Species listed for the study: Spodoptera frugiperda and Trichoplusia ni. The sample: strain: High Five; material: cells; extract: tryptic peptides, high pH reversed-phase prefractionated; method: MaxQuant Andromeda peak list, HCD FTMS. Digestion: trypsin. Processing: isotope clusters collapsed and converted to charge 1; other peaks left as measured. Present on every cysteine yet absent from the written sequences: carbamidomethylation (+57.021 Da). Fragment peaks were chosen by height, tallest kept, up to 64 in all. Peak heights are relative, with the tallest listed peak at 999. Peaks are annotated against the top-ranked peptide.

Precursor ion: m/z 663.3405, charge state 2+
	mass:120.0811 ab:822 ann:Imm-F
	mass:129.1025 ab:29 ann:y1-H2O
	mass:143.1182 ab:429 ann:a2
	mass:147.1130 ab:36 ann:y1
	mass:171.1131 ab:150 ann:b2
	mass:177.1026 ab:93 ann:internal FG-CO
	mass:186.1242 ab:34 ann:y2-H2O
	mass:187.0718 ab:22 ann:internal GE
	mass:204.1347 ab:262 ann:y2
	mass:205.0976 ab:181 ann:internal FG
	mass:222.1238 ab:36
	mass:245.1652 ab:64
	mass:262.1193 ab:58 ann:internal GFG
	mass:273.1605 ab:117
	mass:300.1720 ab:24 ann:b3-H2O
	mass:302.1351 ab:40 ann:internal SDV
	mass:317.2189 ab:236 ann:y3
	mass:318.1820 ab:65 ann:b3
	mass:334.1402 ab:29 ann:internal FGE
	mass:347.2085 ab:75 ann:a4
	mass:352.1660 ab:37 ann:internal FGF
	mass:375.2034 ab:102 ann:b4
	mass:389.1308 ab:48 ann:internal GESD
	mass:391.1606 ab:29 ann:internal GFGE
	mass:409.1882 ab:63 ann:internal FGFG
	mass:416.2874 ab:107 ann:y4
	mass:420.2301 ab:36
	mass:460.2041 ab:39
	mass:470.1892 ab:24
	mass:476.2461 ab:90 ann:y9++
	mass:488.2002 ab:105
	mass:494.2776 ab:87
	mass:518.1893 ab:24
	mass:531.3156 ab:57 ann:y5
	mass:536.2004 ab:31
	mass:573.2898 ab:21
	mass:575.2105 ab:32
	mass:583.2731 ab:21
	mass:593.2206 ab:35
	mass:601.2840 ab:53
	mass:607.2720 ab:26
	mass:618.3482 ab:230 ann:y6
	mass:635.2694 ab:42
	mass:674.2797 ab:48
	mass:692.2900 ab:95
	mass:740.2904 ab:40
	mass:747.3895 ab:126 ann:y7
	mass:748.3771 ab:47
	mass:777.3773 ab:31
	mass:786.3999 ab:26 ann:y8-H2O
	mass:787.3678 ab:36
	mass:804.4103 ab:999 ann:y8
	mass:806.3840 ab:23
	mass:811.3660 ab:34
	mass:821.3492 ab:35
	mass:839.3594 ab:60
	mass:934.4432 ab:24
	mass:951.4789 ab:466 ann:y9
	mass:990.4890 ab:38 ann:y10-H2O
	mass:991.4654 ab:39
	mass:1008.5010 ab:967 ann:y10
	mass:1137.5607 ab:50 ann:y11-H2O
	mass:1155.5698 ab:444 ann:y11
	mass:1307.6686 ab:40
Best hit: GIFGFGESDVIGK
Conf.: 0.99
Chemical formula: C61H92N14O19 | Bonds covered: 11 of 12 | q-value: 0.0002 | Observed mass: 1324.666 Da | Order taken from the database: G1-I2